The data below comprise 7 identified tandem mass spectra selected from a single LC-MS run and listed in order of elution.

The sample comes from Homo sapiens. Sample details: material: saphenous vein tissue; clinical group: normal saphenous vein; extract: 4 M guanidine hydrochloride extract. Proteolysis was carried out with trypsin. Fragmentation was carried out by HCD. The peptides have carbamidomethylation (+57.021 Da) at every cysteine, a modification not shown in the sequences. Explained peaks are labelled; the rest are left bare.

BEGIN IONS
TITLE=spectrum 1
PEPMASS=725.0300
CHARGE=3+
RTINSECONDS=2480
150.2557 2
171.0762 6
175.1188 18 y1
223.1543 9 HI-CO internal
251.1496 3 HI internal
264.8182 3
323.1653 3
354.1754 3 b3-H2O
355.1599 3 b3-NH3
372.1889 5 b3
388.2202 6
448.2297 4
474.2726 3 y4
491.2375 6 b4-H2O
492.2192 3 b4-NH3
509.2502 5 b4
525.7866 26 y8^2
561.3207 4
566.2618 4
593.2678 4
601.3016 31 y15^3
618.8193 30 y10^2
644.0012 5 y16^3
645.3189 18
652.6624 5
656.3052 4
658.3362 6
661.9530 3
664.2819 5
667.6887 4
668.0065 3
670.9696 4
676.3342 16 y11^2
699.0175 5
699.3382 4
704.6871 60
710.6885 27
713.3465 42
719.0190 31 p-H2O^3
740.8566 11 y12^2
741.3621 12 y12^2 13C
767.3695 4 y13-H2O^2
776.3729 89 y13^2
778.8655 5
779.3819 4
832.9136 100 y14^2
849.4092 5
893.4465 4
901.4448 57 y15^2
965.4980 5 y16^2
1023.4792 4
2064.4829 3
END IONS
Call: [Carbamyl]-EAKHIAEDADRKYEEVAR
ID confidence: very strong, 99%
Modifications: carbamylation on the N-terminus
Elemental formula: C91H145N29O33
Species: Homo sapiens
Neutral mass: 2172.068 Da

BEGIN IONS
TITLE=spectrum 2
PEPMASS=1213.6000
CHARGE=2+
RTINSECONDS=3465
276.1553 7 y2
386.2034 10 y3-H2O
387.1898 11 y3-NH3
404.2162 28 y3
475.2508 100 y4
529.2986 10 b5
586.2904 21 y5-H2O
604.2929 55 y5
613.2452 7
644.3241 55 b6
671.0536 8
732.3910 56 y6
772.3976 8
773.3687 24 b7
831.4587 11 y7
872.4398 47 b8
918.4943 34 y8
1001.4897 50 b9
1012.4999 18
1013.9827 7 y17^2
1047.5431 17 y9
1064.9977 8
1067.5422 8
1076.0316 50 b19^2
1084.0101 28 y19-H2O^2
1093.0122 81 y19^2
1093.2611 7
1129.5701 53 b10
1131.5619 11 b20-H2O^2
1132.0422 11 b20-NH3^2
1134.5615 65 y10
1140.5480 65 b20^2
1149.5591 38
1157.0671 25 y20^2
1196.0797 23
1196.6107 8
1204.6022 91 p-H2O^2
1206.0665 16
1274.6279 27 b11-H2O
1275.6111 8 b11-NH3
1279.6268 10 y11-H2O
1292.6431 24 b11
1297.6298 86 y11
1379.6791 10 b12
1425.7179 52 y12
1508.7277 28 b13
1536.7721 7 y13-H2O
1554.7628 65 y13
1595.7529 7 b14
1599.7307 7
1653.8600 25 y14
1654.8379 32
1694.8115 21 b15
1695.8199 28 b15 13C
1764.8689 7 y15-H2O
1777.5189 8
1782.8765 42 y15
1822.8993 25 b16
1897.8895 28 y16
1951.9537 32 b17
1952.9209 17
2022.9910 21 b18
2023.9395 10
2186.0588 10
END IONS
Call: LKGTEDEVEKYSESVKEAQEK
ID confidence: very strong, 99%
Modifications: none
Elemental formula: C103H168N26O41
Species: Homo sapiens
Neutral mass: 2425.185 Da

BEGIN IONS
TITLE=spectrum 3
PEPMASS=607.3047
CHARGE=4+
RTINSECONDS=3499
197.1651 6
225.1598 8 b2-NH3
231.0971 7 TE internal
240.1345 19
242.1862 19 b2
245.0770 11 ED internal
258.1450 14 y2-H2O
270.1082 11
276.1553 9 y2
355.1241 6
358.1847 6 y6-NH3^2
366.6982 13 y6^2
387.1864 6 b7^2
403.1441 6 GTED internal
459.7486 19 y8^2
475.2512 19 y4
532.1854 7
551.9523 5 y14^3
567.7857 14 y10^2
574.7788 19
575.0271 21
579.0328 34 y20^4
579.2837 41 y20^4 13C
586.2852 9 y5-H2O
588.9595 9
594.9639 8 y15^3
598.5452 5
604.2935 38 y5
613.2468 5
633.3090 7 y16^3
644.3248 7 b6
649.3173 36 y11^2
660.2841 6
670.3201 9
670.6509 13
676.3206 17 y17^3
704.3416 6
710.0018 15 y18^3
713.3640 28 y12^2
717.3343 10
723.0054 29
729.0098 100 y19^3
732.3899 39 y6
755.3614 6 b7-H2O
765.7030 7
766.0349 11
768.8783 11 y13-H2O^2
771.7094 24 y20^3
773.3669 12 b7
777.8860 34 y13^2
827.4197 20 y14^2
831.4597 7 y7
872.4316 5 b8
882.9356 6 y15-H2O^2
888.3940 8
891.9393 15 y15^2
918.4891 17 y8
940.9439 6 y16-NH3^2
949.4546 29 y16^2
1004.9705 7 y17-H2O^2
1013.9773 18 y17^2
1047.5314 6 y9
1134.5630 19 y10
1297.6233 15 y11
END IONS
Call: LKGTEDEVEKYSESVKEAQEK
ID confidence: very strong, 99%
Modifications: none
Elemental formula: C103H168N26O41
Species: Homo sapiens
Neutral mass: 2425.190 Da

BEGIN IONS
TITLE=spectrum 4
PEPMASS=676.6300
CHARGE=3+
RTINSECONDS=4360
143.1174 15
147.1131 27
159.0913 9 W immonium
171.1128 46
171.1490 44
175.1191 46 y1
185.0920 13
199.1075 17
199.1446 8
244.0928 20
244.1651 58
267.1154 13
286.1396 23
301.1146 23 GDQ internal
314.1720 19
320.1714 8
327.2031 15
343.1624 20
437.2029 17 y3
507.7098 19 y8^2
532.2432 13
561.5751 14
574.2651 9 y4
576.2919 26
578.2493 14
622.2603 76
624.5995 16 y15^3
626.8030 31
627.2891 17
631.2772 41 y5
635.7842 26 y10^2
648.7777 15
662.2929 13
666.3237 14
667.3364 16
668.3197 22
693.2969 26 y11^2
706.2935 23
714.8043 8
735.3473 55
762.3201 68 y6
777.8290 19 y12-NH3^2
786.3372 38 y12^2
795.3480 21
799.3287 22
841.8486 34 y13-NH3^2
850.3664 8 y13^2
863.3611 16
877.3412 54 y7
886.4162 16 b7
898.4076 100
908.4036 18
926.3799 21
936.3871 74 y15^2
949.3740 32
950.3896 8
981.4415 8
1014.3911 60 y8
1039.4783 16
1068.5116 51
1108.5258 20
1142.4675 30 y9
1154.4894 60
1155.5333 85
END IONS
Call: [Carbamyl]-IGDQWDKQHDMGHMMR
ID confidence: very strong, 99%
Modifications: carbamylation on the N-terminus
Elemental formula: C83H126N28O26S3
Species: Homo sapiens
Neutral mass: 2026.868 Da

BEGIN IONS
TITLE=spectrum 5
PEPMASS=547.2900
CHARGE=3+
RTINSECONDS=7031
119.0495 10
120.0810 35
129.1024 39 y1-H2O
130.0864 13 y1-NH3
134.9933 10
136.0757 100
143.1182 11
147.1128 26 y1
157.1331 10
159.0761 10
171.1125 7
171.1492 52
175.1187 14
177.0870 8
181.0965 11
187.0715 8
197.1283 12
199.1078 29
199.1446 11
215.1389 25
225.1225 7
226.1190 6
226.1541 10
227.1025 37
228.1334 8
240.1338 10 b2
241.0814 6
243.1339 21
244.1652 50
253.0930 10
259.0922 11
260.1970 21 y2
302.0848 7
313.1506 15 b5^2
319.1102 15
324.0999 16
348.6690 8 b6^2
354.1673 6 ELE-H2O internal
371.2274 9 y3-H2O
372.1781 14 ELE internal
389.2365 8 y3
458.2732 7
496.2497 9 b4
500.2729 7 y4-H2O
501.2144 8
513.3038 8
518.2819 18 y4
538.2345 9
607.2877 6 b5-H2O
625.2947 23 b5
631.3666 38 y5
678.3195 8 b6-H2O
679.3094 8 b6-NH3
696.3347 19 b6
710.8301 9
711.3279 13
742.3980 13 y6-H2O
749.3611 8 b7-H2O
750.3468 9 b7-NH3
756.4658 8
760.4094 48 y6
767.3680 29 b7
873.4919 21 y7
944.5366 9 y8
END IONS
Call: [Gln->pyro-Glu]-QKQQEAALELEELK
ID confidence: very strong, 99%
Modifications: cyclisation to pyroglutamate on the N-terminus
Elemental formula: C71H118N18O26
Species: Homo sapiens
Neutral mass: 1638.848 Da

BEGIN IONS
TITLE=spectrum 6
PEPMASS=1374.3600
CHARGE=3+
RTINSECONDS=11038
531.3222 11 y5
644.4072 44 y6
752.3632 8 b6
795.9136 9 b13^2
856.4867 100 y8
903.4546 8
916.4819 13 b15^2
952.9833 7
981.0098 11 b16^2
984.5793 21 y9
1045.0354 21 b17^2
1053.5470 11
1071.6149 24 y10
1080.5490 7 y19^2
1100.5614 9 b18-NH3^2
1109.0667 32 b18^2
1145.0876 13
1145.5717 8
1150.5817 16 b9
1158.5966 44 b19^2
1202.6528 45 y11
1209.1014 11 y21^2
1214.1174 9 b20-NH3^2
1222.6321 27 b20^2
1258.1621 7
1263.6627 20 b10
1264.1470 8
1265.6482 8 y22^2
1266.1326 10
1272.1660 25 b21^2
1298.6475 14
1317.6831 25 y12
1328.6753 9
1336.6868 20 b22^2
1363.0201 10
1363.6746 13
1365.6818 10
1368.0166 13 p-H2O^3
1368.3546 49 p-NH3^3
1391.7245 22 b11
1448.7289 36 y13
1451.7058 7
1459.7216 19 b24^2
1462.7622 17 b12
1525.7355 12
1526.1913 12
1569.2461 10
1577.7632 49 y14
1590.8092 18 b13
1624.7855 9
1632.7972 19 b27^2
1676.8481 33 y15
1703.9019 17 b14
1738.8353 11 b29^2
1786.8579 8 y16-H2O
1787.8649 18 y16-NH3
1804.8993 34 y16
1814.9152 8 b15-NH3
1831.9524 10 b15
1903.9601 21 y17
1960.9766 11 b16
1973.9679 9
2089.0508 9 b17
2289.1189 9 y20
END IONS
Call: KVHEEEIRELQAQLQEQQVQVEMDMSKPDLTAALR as its M+1 isotope
ID confidence: strong, 90%
Modifications: none
Elemental formula: C174H291N51O60S2
Species: Homo sapiens
Neutral mass: 4120.058 Da (M+1 peak)

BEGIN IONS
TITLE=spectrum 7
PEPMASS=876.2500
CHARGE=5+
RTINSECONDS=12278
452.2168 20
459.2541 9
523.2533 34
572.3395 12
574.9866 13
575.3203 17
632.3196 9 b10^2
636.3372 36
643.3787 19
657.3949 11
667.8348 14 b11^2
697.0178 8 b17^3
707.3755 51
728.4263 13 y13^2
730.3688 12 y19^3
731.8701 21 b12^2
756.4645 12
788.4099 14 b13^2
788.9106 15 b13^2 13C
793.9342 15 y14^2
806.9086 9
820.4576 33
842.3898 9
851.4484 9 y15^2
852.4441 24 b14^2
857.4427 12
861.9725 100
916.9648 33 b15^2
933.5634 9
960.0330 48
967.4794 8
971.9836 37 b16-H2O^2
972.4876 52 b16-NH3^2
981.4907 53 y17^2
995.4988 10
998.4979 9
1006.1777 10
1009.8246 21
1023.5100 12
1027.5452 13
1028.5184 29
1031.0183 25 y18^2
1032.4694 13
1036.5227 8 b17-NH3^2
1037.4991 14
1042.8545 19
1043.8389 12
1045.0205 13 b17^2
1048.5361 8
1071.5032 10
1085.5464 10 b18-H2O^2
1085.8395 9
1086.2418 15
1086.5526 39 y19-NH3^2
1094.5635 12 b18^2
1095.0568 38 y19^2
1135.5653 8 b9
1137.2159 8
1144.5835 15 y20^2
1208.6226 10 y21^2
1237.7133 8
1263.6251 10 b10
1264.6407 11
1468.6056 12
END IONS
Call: VHEEEIRELQAQLQEQQVQVEMDMSKPDLTAALRDIR as its M+1 isotope
ID confidence: strong, 90%
Modifications: none
Elemental formula: C184H307N55O64S2
Species: Homo sapiens
Neutral mass: 4376.214 Da (M+1 peak)